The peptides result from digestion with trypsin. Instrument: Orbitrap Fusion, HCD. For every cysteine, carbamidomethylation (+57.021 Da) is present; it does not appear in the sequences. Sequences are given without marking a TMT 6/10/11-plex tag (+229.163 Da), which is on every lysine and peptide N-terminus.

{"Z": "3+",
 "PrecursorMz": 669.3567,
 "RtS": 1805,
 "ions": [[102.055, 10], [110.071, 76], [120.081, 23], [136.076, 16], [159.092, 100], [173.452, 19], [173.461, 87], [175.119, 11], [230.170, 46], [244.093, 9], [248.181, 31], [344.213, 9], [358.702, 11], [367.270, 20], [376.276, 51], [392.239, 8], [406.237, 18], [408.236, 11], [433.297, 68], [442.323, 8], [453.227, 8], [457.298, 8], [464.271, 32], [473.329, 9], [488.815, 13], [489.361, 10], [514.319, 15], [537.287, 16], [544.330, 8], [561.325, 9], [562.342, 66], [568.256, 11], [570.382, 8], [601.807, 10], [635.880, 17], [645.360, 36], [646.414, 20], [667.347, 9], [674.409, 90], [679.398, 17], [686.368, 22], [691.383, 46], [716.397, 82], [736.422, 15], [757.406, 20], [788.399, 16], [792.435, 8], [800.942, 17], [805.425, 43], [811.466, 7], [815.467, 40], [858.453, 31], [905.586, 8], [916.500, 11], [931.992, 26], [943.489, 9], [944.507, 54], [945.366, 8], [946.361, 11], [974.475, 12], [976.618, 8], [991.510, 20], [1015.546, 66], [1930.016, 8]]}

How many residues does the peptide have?
It contains 14 residues.

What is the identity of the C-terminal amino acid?
K, lysine.

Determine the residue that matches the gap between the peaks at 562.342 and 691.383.
The match is glutamate (E): gap 129.041, residue mass 129.043.

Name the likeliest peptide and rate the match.
NLGMAVEAWNEEGK
Assignment confidence: strong, 90%
Not ruled out: nothing close

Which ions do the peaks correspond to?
{"102.055": "E immonium", "159.092": "W immonium", "230.170": "cleaved tag", "244.093": "internal NE", "344.213": "b1", "376.276": "y1", "433.297": "y2", "457.298": "b2", "514.319": "b3", "544.330": "y3-H2O", "562.342": "y3", "645.360": "b4", "691.383": "y4", "716.397": "b5", "788.399": "y5-NH3", "805.425": "y5", "815.467": "b6", "944.507": "b7", "974.475": "y6-NH3", "991.510": "y6", "1015.546": "b8"}

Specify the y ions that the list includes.
y1, y2, y3, y4, y5 and y6.

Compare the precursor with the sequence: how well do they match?
By calculation the m/z is 669.3521, which means an error of +6.9 ppm.

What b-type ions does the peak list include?
b1, b2, b3, b4, b5, b6, b7 and b8.

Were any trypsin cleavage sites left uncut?
There are none.